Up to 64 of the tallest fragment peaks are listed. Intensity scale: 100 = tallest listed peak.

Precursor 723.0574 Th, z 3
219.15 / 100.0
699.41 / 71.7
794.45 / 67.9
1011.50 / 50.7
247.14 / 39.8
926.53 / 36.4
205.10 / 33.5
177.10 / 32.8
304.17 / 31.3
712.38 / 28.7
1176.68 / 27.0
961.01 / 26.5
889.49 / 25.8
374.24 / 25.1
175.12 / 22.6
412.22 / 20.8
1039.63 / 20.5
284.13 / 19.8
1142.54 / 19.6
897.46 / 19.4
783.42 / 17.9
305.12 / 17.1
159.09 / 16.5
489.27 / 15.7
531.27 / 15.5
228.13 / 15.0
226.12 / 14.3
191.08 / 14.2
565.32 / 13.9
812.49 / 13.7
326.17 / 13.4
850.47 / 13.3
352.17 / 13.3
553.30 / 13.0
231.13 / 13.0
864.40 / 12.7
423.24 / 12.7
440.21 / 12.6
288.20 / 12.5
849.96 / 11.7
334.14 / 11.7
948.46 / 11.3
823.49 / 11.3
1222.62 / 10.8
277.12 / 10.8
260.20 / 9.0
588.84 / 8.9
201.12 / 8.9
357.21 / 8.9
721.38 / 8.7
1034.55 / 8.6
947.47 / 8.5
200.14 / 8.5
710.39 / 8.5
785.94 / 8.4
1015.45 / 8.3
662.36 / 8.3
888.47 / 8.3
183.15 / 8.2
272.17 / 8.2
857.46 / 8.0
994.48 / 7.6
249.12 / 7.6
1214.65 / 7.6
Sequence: VFGFEPADKHINLPIDNLK
Reliability: near certain
Formula: C101H155N25O28
Share of listed intensity explained: 64%
Species: Dreissena polymorpha
Order taken from the database: F4-E5, P6-K9, H10-I11, L18-K19
Matched peaks:
219.15 / 100.0 [a2]
699.41 / 71.7 [y6]
794.45 / 67.9 [y14++]
1011.50 / 50.7 [?]
247.14 / 39.8 [b2]
926.53 / 36.4 [y8]
205.10 / 33.5 [internal-FG]
177.10 / 32.8 [internal-FG-CO]
304.17 / 31.3 [b3]
712.38 / 28.7 [?]
1176.68 / 27.0 [y10]
961.01 / 26.5 [y17++]
889.49 / 25.8 [?]
374.24 / 25.1 [y3]
175.12 / 22.6 [?]
412.22 / 20.8 [internal-PADK]
1039.63 / 20.5 [?]
284.13 / 19.8 [internal-PAD]
1142.54 / 19.6 [?]
897.46 / 19.4 [b16++]
783.42 / 17.9 [b14++]
305.12 / 17.1 [?]
159.09 / 16.5 [?]
489.27 / 15.7 [y4]
531.27 / 15.5 [?]
228.13 / 15.0 [internal-IN]
226.12 / 14.3 [?]
191.08 / 14.2 [?]
565.32 / 13.9 [?]
812.49 / 13.7 [y7]
326.17 / 13.4 [internal-PID]
850.47 / 13.3 [?]
352.17 / 13.3 [internal-FGF]
553.30 / 13.0 [internal-PIDNL]
231.13 / 13.0 [?]
864.40 / 12.7 [?]
423.24 / 12.7 [?]
440.21 / 12.6 [internal-PIDN]
288.20 / 12.5 [?]
849.96 / 11.7 [y15-H2O++]
334.14 / 11.7 [internal-GFE]
948.46 / 11.3 [?]
823.49 / 11.3 [?]
1222.62 / 10.8 [?]
277.12 / 10.8 [internal-FE]
260.20 / 9.0 [y2]
588.84 / 8.9 [y10++]
201.12 / 8.9 [?]
357.21 / 8.9 [y3-NH3]
721.38 / 8.7 [?]
1034.55 / 8.6 [y18++]
947.47 / 8.5 [?]
200.14 / 8.5 [internal-IN-CO]
710.39 / 8.5 [?]
785.94 / 8.4 [y14-NH3++]
1015.45 / 8.3 [?]
662.36 / 8.3 [internal-PADKHI]
888.47 / 8.3 [b16-H2O++]
183.15 / 8.2 [?]
272.17 / 8.2 [?]
857.46 / 8.0 [?]
994.48 / 7.6 [?]
249.12 / 7.6 [internal-FE-CO]
1214.65 / 7.6 [?]

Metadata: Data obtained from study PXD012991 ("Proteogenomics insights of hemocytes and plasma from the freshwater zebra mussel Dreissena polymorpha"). Sample organism: Dreissena polymorpha. Proteins were cut into peptides with trypsin. The experiment used Q Exactive as its mass spectrometer.